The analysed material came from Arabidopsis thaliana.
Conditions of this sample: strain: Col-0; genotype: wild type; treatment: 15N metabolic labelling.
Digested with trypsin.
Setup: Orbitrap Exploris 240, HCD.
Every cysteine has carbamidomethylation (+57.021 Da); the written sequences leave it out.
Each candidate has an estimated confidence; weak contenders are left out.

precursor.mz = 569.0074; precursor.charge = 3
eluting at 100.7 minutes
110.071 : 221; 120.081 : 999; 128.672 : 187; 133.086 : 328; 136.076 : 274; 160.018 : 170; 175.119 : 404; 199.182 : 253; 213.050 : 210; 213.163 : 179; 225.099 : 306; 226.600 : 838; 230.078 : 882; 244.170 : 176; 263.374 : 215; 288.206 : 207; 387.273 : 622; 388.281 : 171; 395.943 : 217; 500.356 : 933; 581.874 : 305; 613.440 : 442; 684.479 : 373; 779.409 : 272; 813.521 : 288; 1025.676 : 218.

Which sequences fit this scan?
{"DNLLSHVLEALIVIR": "secure, 99%"}

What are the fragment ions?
{"immonium H": 110.071, "y1": 175.119, "b2-NH3": 213.050, "internal VL": 213.163, "internal SH": 225.099, "b2": 230.078, "y2": 288.206, "y3": 387.273, "y4": 500.356, "y10²⁺": 581.874, "y5": 613.440, "y6": 684.479, "b7": 779.409, "y7": 813.521, "y9": 1025.676}

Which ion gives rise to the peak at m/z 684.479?
Identity of m/z 684.479: y6 - the last 6 residues (ALIVIR), charge 1+.

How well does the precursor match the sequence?
With a calculated m/z of 569.0051, the error comes to +4.1 ppm.

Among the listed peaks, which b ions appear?
b2 and b7.